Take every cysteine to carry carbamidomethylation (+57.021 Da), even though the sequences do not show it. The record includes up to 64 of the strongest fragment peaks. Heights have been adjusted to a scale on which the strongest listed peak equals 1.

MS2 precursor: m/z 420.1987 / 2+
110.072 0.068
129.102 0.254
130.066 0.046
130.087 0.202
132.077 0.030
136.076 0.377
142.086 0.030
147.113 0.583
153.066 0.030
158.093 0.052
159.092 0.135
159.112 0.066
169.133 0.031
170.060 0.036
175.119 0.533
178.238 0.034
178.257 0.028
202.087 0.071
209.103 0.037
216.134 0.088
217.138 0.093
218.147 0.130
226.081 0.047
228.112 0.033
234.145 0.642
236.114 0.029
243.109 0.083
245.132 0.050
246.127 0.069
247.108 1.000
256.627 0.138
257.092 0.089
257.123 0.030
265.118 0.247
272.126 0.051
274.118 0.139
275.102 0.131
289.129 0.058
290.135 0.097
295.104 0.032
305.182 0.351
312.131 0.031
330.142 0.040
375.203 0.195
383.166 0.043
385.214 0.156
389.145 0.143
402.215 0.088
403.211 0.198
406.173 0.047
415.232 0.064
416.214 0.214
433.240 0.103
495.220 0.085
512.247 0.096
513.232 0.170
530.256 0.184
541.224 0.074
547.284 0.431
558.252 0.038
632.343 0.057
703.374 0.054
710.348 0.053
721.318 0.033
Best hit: EYNQSAK (99%)
Bond coverage: 6 of 6 | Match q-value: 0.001 | Precursor neutral mass: 838.383 Da | Order not fixed by the main ion series: none
Peaks accounted for: y1-H2O+ = 129.10 | y1-NH3+ = 130.09 | Imm-Y = 136.08 | y1+ = 147.11 | y2+ = 218.15 | a2+ = 265.12 | b2-H2O+ = 275.10 | y3+ = 305.18 | int NQS-H2O = 312.13 | int NQS = 330.14 | b3-H2O+ = 389.15 | int YNQ = 406.17 | y4-H2O+ = 415.23 | y4-NH3+ = 416.21 | y4+ = 433.24 | y5-NH3+ = 530.26 | y5+ = 547.28 | y6+ = 710.35

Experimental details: The sample under study is from Moorella thermoacetica ATCC 39073. The sample: strain: ATCC 39073. Digest: trypsin. The peptide ions were fragmented by HCD; the mass spectrometer was Orbitrap Fusion Lumos.